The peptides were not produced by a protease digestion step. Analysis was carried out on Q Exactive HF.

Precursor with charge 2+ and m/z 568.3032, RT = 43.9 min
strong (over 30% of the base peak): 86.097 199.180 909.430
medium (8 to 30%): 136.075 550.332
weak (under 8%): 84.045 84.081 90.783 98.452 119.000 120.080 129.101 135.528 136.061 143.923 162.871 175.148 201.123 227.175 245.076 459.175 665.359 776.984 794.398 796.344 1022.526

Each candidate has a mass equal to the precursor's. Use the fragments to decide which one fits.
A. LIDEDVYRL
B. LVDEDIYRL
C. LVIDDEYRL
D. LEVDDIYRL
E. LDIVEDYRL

A
How many b and y ions does each candidate match? 5 for A, 1 for B, 1 for C, 2 for D and 2 for E.

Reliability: 99%
Labelled peaks:
550.332 → y4
665.359 → y5
794.398 → y6
909.430 → y7
227.175 → b2
199.180 → a2
245.076 → int. DE
84.045 → imm(E-18)
86.097 → imm(L/I)
136.075 → imm(Y)